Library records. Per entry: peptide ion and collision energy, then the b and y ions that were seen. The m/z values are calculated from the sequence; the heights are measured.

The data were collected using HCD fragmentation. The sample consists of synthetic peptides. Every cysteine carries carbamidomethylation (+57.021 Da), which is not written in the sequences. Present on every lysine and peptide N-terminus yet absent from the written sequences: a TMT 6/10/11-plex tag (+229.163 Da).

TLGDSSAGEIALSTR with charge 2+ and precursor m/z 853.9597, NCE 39
(175.119) 440 <y1>; (276.167) 100 <y2>; (331.218) 759 <b1>; (363.199) 100 <y3>; (444.302) 260 <b2>;
(476.283) 70 <y4>; (501.323) 110 <b3>; (547.320) 100 <y5>; (616.350) 829 <b4>; (660.404) 350 <y6>;
(703.382) 110 <b5>; (789.446) 140 <y7>; (790.414) 140 <b6>; (846.468) 110 <y8>; (861.452) 190 <b7>;
(917.505) 100 <y9>; (918.473) 230 <b8>; (1004.537) 120 <y10>; (1047.516) 669 <b9>; (1091.569) 999 <y11>;
(1160.600) 160 <b10>; (1206.596) 80 <y12>; (1231.637) 190 <b11>; (1263.618) 360 <y13>; (1344.721) 70 <b12>;
(1376.702) 240 <y14>

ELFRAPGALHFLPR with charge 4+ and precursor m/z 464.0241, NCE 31
(175.119) 100 <y1>; (272.172) 220 <y2>; (335.195) 390 <y5^2>; (336.531) 20 <y9^3>; (359.213) 40 <b1>;
(385.256) 280 <y3>; (388.237) 60 <b4^2>; (391.737) 20 <y6^2>; (423.755) 30 <b5^2>; (441.257) 170 <b10^3>;
(455.767) 10 <y8^2>; (472.297) 40 <b2>; (490.280) 40 <b11^3>; (498.961) 10 <y13^3>; (500.793) 100 <b7^2>;
(504.293) 60 <y9^2>; (532.324) 809 <y4>; (536.311) 569 <b8^2>; (539.811) 20 <y10^2>; (592.853) 999 <b9^2>;
(619.365) 20 <b3>; (661.383) 140 <b10^2>; (669.383) 120 <y5>; (734.917) 10 <b11^2>; (1071.615) 50 <b8>;
(1184.699) 20 <b9>

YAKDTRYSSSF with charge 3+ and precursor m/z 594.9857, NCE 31
(166.086) 120 <y1>; (253.118) 80 <y2>; (340.150) 10 <y3>; (393.234) 40 <b1>; (411.268) 30 <b3^2>;
(464.271) 20 <b2>; (468.781) 999 <b4^2>; (519.305) 40 <b5^2>; (597.356) 10 <b6^2>; (660.343) 10 <y9^2>;
(695.862) 40 <y10^2>; (809.435) 20 <b10^2>; (847.394) 320 <y7>

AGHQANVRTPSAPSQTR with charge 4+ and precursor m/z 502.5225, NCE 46
(175.119) 290 <y1>; (248.147) 120 <b3^2>; (276.167) 70 <y2>; (294.659) 30 <y5^2>; (301.207) 440 <b1>;
(312.177) 200 <b4^2>; (347.695) 70 <b5^2>; (355.203) 10 <b8^3>; (358.229) 999 <b2>; (373.693) 20 <y7^2>;
(404.225) 60 <y3>; (404.717) 100 <b6^2>; (422.220) 10 <y8^2>; (454.251) 40 <b7^2>; (491.257) 300 <y4>;
(495.288) 360 <b3>; (532.302) 40 <b8^2>; (588.310) 250 <y5>; (623.346) 50 <b4>; (657.350) 20 <y12^2>;
(659.347) 60 <y6>; (692.868) 30 <y13^2>; (694.383) 20 <b5>; (746.379) 70 <y7>; (808.426) 40 <b6>;
(825.427) 20 <y15^2>; (843.432) 150 <y8>; (907.495) 30 <b7>; (944.480) 40 <y9>